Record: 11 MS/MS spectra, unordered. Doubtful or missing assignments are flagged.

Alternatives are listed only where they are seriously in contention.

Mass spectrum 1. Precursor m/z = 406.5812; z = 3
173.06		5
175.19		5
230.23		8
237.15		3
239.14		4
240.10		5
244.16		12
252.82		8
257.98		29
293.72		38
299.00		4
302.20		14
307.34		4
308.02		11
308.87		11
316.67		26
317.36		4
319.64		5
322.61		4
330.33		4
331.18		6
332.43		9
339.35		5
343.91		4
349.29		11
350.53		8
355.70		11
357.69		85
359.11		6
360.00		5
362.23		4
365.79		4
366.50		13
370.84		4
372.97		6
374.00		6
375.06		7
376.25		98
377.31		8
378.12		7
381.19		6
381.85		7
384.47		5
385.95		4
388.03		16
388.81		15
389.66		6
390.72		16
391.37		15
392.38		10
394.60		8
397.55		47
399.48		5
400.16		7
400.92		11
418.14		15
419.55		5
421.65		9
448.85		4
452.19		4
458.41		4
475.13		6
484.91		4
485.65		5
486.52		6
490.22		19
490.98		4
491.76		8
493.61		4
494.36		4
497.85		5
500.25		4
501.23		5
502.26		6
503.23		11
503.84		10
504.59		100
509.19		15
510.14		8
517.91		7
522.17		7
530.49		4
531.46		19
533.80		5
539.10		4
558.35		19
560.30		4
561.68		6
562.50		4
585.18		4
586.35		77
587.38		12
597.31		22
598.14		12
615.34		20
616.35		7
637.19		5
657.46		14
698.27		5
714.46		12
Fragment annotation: 376.25 y1 +K[TMT6plex], 504.59 y2 +Q, 331.18 b1 +[TMT6plex]-T, 418.14 b2 +S, 586.35 b4 +PA, 293.72 b4++, 714.46 b5 +Q, 357.69 b5++, 421.65 b6++ +Q, 615.34 y3-NH3, 377.31 y1 isotope, 587.38 b4 isotope, 616.35 y3-NH3 isotope
Leading candidate: [TMT6plex]-TSPAQQK[TMT6plex] (high)
Theoretical neutral mass: 1216.7181 Da; Bond coverage: 5 of 6; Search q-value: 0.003; Measured neutral mass: 1216.722 Da; Order taken from the database: P3-A4

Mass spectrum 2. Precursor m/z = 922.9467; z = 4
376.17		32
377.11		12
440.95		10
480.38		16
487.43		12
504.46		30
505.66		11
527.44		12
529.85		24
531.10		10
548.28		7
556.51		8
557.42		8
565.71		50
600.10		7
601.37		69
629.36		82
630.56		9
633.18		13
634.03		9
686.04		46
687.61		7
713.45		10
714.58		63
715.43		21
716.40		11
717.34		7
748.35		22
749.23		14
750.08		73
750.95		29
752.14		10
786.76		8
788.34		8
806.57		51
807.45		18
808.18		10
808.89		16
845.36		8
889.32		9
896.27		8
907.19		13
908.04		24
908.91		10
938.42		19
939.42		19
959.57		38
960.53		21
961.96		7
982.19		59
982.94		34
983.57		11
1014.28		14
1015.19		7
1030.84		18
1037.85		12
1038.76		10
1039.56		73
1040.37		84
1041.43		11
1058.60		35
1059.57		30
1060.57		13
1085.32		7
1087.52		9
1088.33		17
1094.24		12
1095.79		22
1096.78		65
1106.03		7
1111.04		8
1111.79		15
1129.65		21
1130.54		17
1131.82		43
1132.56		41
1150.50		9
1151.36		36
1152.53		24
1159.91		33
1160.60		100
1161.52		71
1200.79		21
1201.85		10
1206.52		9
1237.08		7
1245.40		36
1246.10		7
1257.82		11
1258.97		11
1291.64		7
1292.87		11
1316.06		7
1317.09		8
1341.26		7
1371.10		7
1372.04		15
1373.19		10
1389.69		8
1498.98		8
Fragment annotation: 376.17 y1 +K[TMT6plex], 504.46 y2 +Q, 748.35 y4 +DE, 1389.69 y9, 982.19 y14++, 1039.56 y15++ +D, 1131.82 y17++ +AL, 1159.91 y18++ +G, 1245.40 y20++ +GL, 1316.06 y22++ +AA, 845.36 b6, 959.57 b8 +GG, 1058.60 b9 +V, 1129.65 b10 +A, 1200.79 b11 +A, 1257.82 b12 +G, 1498.98 b15 +LGA, 750.08 b15++, 806.57 b16++ +L, 1037.85 b20++, 1094.24 b21++ +L, 487.43 y2-NH3, 1111.04 y18-H3PO4++, 1317.09 y23-H3PO4++, 1085.32 b21-H2O++, 377.11 y1 isotope, 505.66 y2 isotope, 960.53 b8 isotope, 1059.57 b9 isotope, 1130.54 b10 isotope, 1201.85 b11 isotope, 1258.97 b12 isotope
Leading candidate: [TMT6plex]-LSTANEGGVAAGLGALDSPYLIDS[Phospho]DDEDEQK[TMT6plex] (high); alternatively [TMT6plex]-LSTANEGGVAAGLGALDSPY[Phospho]LIDSDDEDEQK[TMT6plex] (very low)
These differ only in where the modification sits.
Theoretical neutral mass: 3687.7446 Da; Bond coverage: 17 of 30; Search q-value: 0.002; Measured neutral mass: 3687.758 Da; Order taken from the database: L1-E6, S18-Y20, D23-E27, D28-E29

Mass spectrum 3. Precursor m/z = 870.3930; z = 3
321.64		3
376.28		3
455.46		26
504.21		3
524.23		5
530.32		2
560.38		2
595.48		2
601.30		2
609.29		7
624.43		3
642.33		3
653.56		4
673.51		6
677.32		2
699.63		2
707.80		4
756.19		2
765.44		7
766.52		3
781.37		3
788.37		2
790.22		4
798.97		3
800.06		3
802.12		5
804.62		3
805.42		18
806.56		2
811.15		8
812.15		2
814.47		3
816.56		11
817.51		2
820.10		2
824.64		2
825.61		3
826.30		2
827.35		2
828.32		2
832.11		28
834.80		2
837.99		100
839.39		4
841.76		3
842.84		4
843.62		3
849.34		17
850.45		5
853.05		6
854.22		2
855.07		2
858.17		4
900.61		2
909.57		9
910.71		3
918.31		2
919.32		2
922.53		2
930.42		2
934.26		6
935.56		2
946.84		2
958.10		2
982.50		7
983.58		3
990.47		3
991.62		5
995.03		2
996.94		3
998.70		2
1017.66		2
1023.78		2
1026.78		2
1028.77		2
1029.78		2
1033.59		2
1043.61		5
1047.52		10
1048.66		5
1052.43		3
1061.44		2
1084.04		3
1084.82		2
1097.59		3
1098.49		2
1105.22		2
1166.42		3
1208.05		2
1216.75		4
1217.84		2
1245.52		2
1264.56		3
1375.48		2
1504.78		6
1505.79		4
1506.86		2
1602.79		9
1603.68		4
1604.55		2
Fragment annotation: 524.23 y4, 982.50 y8, 1097.59 y9 +D, 1264.56 y10 +S[Phospho], 1602.79 y13 +PIQ, 802.12 y13++, 642.33 b5, 673.51 b11++, 814.47 b13++ +S[Phospho]D, 922.53 b15++ +SE, 1043.61 b17++ +LE, 1504.78 y13-H3PO4, 909.57 b8-H3PO4, 990.47 b8-NH3, 455.46 b8-H3PO4++, 707.80 b12-H3PO4++, 765.44 b13-H3PO4++, 805.42 b13-H2O++, 849.34 b14-H2O++ or b14-NH3++, 837.99 prec-H3PO4+++, 910.71 b8-H3PO4 isotope, 983.58 y8 isotope, 1098.49 y9 isotope, 1603.68 y13 isotope
Leading candidate: [TMT6plex]-AAGGRPST[Phospho]PIQS[Phospho]DSELETTM[Oxidation]R (high); alternatively [TMT6plex]-AAGGRPS[Phospho]TPIQS[Phospho]DSELETTM[Oxidation]R (very low)
These differ only in where the modification sits.
Theoretical neutral mass: 2608.1444 Da; Bond coverage: 7 of 20; Measured neutral mass: 2608.157 Da; Order taken from the database: A1-R5, P6-T8, P9-Q11, S14-E15, L16-E17, T18-R21

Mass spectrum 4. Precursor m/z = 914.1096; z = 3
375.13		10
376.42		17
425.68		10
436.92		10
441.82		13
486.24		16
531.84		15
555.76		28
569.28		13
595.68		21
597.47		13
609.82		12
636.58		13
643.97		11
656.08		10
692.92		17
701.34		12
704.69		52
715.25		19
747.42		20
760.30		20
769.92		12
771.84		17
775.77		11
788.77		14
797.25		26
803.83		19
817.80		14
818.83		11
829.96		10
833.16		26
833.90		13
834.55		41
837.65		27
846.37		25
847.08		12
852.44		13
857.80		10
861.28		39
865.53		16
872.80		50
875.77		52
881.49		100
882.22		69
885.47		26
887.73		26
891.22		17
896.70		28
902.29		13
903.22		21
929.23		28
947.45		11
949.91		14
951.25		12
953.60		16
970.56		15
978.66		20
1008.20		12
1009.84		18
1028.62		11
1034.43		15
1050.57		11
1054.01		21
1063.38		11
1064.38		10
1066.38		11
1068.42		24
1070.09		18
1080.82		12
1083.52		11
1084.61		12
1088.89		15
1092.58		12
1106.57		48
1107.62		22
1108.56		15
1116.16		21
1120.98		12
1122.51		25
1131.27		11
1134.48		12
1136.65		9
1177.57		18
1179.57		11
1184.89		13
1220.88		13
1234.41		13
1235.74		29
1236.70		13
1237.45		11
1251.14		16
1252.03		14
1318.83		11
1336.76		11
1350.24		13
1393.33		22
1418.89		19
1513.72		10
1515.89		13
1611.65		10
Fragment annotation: 376.42 y1 +K[TMT6plex], 747.42 y5, 834.55 y6 +S, 978.66 y8 +GS, 1106.57 y10 +GA, 1235.74 y11 +E, 1515.89 y13 +S[Phospho]I, 970.56 b4, 846.37 b11++, 436.92 b4-H3PO4++, 1050.57 b5-NH3, 1136.65 b6-H2O, 704.69 b9-H3PO4++, 833.16 b12-H3PO4++, 861.28 b13-H3PO4++, 837.65 y15++ or b11-H2O++, 872.80 b4-H3PO4 or b12-H2O++, 881.49 prec-H3PO4+++, 1107.62 y10 isotope, 1236.70 y11 isotope
Leading candidate: [TMT6plex]-K[TMT6plex]DTS[Phospho]PSAS[Phospho]IEGAGSSGNEAK[TMT6plex] (low); alternatively [TMT6plex]-K[TMT6plex]DTS[Phospho]PS[Phospho]ASIEGAGSSGNEAK[TMT6plex] (very low); alternatively [TMT6plex]-K[TMT6plex]DT[Phospho]SPSAS[Phospho]IEGAGSSGNEAK[TMT6plex] (very low); alternatively [TMT6plex]-K[TMT6plex]DT[Phospho]SPS[Phospho]ASIEGAGSSGNEAK[TMT6plex] (very low)
These differ only in where the modification sits.
Measured neutral mass: 2739.307 Da

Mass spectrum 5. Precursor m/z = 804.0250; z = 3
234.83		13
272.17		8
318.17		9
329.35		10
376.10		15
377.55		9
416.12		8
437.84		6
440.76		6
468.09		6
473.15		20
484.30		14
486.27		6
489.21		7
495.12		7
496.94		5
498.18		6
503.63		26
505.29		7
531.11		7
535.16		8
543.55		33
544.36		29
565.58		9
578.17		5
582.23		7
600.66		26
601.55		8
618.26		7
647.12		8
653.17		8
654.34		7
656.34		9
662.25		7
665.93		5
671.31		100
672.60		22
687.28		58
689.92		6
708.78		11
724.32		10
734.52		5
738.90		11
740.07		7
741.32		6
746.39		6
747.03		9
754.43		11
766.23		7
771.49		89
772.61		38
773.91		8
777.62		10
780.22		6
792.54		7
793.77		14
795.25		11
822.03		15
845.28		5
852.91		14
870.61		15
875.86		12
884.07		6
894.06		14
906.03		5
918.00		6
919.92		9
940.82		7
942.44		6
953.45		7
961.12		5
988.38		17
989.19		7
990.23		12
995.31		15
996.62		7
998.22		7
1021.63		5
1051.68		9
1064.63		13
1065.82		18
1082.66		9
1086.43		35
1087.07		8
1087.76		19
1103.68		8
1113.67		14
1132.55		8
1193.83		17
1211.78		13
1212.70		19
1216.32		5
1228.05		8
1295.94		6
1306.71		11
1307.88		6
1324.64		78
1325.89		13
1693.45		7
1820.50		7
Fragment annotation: 272.17 y2 +PR, 473.15 y4 +SN, 671.31 y6 +PT, 1086.43 y9 +PHT[Phospho], 543.55 y9++, 600.66 y10++ +I, 708.78 y12++ +SE, 618.26 b4, 995.31 b7 +S[Phospho]PL, 1082.66 b8 +S, 1324.64 b10 +EI, 870.61 b13++ +PHT[Phospho], 754.43 y7-H3PO4, 988.38 y9-H3PO4, 687.28 b5-H3PO4, 662.25 b11-H3PO4++, 771.49 prec-H3PO4+++, 989.19 y9-H3PO4 isotope
Leading candidate: [TMT6plex]-TGDDS[Phospho]PLSEIPHT[Phospho]PTSNPR (very high)
Theoretical neutral mass: 2409.0454 Da; Bond coverage: 8 of 18; Measured neutral mass: 2409.053 Da; Order taken from the database: T1-D4, S5-L7, P11-T13, P14-T15, S16-N17, P18-R19

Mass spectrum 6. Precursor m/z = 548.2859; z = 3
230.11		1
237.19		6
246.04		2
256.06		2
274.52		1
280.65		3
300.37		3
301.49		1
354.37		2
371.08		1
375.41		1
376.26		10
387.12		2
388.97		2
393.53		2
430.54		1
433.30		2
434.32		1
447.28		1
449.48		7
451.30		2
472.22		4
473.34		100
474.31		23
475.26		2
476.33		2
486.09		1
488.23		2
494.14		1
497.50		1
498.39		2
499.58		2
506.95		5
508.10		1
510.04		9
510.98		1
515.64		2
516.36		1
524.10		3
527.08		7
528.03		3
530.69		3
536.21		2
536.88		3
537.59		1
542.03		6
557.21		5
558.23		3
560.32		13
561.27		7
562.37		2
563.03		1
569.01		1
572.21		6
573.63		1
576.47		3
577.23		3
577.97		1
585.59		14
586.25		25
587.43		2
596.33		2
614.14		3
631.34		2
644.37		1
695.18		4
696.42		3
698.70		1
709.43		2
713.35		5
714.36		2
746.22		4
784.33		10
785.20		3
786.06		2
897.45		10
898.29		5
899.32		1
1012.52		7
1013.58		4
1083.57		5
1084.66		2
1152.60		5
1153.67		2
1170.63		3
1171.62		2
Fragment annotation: 473.34 y4, 237.19 y4++, 560.32 y5 +S, 1170.63 b8, 586.25 b8++, 536.88 b8-H3PO4++, 474.31 y4 isotope, 1171.62 b8 isotope
Leading candidate: [TMT6plex]-YS[Phospho]GRGRPSNALR (low); alternatively [TMT6plex]-YSGRGRPS[Phospho]NALR (very low); alternatively [TMT6plex]-Y[Phospho]SGRGRPSNALR (very low)
These differ only in where the modification sits.
Measured neutral mass: 1641.836 Da

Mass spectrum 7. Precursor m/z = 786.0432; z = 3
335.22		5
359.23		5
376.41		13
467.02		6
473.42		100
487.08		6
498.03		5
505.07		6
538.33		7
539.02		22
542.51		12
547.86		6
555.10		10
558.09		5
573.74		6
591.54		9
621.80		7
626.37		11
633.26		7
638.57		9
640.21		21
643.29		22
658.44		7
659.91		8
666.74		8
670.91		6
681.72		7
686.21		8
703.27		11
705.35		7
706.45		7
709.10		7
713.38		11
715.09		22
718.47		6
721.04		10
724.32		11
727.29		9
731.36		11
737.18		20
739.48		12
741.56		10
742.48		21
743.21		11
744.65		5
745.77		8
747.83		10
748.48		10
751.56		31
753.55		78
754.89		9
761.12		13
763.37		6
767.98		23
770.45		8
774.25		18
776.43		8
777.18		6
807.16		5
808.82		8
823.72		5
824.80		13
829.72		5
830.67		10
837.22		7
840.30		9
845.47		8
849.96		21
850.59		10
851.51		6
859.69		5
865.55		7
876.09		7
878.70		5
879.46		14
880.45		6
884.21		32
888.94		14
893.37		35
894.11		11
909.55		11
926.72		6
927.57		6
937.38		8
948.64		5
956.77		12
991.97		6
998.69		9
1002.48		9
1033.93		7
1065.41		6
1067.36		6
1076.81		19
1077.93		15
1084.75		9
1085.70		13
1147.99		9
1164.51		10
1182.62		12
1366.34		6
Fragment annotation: 376.41 y1 +K[TMT6plex], 473.42 y2 +P, 640.21 y3 +S[Phospho], 927.57 y6 +STV, 998.69 y7 +A, 1085.70 y8 +S, 1182.62 y9 +P, 643.29 b3 +[TMT6plex]-HFE, 879.46 b5 +VH, 542.51 y3-H3PO4, 829.72 y6-H3PO4, 909.55 y6-H2O, 1084.75 y9-H3PO4, 849.96 b13-H2O++, 893.37 b14-H3PO4++, 539.02 b7-H3PO4++ or y12+++, 626.37 y10-H3PO4++ or b3-NH3, 739.48 y4 or y11++, 742.48 b4 or y5-H3PO4, 753.55 prec-H3PO4+++, 880.45 b5 isotope
Leading candidate: [TMT6plex]-HFEVHQS[Phospho]PSASTVS[Phospho]PK[TMT6plex] (high); alternatively [TMT6plex]-HFEVHQSPS[Phospho]ASTVS[Phospho]PK[TMT6plex] (very low)
These differ only in where the modification sits.
Theoretical neutral mass: 2355.1067 Da; Bond coverage: 9 of 15; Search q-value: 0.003; Measured neutral mass: 2355.108 Da; Order taken from the database: H1-E3, V4-H5, Q6-S7, S11-V13

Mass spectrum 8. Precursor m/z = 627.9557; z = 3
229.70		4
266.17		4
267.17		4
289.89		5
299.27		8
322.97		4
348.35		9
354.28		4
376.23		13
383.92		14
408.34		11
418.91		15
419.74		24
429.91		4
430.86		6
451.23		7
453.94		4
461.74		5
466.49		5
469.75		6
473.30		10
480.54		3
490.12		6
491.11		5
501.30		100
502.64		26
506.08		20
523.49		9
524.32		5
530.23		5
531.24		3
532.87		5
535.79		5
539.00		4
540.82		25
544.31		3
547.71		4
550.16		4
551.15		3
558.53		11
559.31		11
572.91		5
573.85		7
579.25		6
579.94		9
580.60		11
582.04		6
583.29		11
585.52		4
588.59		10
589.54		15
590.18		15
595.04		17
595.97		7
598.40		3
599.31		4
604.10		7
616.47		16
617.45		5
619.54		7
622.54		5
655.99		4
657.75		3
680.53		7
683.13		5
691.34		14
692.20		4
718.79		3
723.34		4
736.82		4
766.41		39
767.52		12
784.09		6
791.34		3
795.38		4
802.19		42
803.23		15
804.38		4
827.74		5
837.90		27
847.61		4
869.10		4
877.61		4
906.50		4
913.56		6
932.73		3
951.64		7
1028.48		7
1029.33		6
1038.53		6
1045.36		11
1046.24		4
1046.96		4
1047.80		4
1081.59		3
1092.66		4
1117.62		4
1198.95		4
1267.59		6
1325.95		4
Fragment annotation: 506.08 y4, 802.19 y6 +S[Phospho]E, 1045.36 y8 +NE, 523.49 y8++, 558.53 y9++ +A, 691.34 y12++ +PPA, 501.30 b3 +[TMT6plex]-TVA, 598.40 b4 +P, 348.35 b5++ +P, 766.41 b6 +A, 383.92 b6++, 419.74 b7++ +A, 951.64 b8 +N, 540.82 b9++ +E, 473.30 a3, 767.52 b6 isotope, 803.23 y6 isotope, 1046.24 y8 isotope
Leading candidate: [TMT6plex]-TVAPPAANES[Phospho]ESEDR (low); alternatively [TMT6plex]-TVAPPAANESES[Phospho]EDR (very low)
These differ only in where the modification sits.
Measured neutral mass: 1880.845 Da

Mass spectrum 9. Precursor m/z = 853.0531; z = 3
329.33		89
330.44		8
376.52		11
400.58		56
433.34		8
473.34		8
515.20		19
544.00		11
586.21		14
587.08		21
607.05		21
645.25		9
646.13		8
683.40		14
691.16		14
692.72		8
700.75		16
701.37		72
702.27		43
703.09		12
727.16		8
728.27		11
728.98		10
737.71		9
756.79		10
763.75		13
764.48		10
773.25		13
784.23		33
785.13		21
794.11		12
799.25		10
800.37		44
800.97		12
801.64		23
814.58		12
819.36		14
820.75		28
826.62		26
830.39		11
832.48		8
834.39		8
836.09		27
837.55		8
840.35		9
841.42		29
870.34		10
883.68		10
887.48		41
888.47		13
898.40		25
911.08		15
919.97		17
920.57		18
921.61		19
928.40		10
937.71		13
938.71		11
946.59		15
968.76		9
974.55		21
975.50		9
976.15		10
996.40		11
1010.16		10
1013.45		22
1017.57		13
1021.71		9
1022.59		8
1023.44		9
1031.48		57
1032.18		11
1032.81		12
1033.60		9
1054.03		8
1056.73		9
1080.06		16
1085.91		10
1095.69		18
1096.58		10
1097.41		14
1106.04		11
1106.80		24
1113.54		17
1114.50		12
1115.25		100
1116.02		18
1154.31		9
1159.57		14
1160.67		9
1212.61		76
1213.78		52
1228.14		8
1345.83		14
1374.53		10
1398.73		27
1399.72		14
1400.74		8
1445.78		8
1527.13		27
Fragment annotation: 329.33 y3 +PGR, 515.20 y5 +DA, 586.21 y6 +A, 701.37 y7 +D, 800.37 y8 +V, 974.55 y10 +SS, 1031.48 y11 +G, 1159.57 y13 +GA, 1345.83 y15 +GE, 784.23 b5, 898.40 b6 +N, 1113.54 b8 +SQ, 1212.61 b9 +V, 1398.73 b11 +GE, 836.09 b15++, 1115.25 b21++, 683.40 y7-H2O, 473.34 b3-H3PO4, 400.58 y4 or y8++, 830.39 y18++ or b16-H3PO4++, 887.48 y9 or y19++, 820.75 prec-H3PO4+++, 702.27 y7 isotope, 785.13 b5 isotope, 975.50 y10 isotope, 1114.50 b8 isotope, 1160.67 y13 isotope, 1213.78 b9 isotope, 1399.72 b11 isotope
Leading candidate: [TMT6plex]-SSS[Phospho]NVNSQVGEGAGSSVDADAPGR (low); alternatively [TMT6plex]-SS[Phospho]SNVNSQVGEGAGSSVDADAPGR (low); alternatively [TMT6plex]-S[Phospho]SSNVNSQVGEGAGSSVDADAPGR (very low)
These differ only in where the modification sits.
Measured neutral mass: 2556.137 Da

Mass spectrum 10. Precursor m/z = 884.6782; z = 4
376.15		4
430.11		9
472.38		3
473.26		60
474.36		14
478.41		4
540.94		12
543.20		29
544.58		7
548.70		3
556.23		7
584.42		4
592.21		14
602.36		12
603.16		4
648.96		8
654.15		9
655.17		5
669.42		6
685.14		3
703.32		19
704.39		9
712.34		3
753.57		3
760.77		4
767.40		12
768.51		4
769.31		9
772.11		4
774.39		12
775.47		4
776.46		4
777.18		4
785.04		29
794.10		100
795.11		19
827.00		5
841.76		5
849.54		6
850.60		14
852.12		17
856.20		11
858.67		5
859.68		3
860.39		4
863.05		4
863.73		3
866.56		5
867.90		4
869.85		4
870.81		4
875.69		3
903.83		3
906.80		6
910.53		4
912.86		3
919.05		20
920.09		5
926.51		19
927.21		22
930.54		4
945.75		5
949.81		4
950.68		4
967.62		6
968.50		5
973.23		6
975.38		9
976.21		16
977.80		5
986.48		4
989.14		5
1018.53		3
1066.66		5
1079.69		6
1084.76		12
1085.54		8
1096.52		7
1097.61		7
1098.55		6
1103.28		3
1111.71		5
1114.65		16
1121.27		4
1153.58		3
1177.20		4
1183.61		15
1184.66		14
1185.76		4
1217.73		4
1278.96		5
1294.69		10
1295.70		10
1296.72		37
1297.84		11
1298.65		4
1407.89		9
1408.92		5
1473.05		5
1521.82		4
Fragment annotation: 376.15 y1 +K[TMT6plex], 473.26 y2 +P, 602.36 y3 +E, 703.32 y4 +T, 774.39 y5 +A, 794.10 y13++, 850.60 y14++ +L, 1177.20 y19++, 430.11 b2 +[TMT6plex]-AE, 543.20 b3 +L, 769.31 b5 +PE, 1183.61 b9, 1296.72 b10 +I, 648.96 b10++, 919.05 b14++, 584.42 y3-H2O, 869.85 b14-H3PO4++, 926.51 b15-H3PO4++, 975.38 b15++ or b16-H3PO4++, 474.36 y2 isotope, 603.16 y3 isotope, 704.39 y4 isotope, 775.47 y5 isotope, 1184.66 b9 isotope, 1297.84 b10 isotope
Leading candidate: [TMT6plex]-AELPEDAEVIS[Phospho]EDELPASNNNNTATEPK[TMT6plex] (very high)
Theoretical neutral mass: 3534.6656 Da; Bond coverage: 12 of 27; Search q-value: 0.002; Measured neutral mass: 3534.684 Da; Order taken from the database: A1-E2, P4-E5, D6-V9, S11-E14, P16-T23

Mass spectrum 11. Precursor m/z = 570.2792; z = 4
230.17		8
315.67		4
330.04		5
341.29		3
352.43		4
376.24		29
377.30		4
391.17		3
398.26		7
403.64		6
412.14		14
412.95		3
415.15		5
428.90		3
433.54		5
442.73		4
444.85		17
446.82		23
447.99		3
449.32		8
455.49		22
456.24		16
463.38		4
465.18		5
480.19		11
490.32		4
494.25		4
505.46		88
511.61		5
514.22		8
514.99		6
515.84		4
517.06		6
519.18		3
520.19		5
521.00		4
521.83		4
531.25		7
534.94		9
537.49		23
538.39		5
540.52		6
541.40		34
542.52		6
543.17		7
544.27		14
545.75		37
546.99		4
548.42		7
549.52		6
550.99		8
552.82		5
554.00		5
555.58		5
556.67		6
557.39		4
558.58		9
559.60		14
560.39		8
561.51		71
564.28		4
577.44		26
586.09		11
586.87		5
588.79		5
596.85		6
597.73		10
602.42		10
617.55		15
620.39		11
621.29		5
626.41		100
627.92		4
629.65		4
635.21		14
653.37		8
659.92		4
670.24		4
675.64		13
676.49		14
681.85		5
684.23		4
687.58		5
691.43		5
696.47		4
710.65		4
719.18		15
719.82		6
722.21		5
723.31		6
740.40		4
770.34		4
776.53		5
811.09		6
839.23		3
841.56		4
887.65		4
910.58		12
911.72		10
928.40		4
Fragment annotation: 376.24 y1 +K[TMT6plex], 463.38 y2 +S, 597.73 y8++, 626.41 y9++ +G, 675.64 y10++ +V, 719.18 y11++ +S, 480.19 y11+++, 398.26 b2 +[TMT6plex]-PA, 653.37 b5 +PAS, 740.40 b6 +S, 841.56 b7 +T, 928.40 b8 +S, 514.22 b9++ +V, 910.58 b8-H2O, 505.46 b9-H2O++ or y7-H3PO4++, 577.44 y9-H3PO4++ or b11-H2O++, 545.75 prec-H3PO4++++, 377.30 y1 isotope
Leading candidate: [TMT6plex]-PAPASSTSVGSGS[Phospho]RS[Phospho]PSK[TMT6plex] (low); alternatively [TMT6plex]-PAPASSTS[Phospho]VGSGSRS[Phospho]PSK[TMT6plex] (very low); alternatively [TMT6plex]-PAPASSTSVGSGSRS[Phospho]PS[Phospho]K[TMT6plex] (very low); alternatively [TMT6plex]-PAPASSTSVGS[Phospho]GSRS[Phospho]PSK[TMT6plex] (very low)
These differ only in where the modification sits.
Measured neutral mass: 2277.088 Da

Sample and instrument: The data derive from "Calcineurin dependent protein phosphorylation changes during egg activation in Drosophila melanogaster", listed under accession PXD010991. This one is from Drosophila melanogaster. 500-600 oocytes or eggs homogenized, alkylated, acetone-precipitated, trypsin digested, TMT10plex labelled, pooled; high-pH reversed-phase fractionation or TiO2 phosphopeptide enrichment; nanoLC C18 on Orbitrap Fusion, HCD MS2 (global) or MSA SPS-MS3 / neutral-loss-triggered MS3 (phospho). Conditions of this sample: material: mature oocytes and activated unfertilized eggs (mixed in TMT set); extract: global proteome (high-pH reversed-phase fractions combined); mixed conditions: control and calcineurin-perturbed germline, oocyte and activated egg. The protease here was trypsin. MS instrument: Orbitrap Fusion. Fragment tolerance: 0.5 m/z.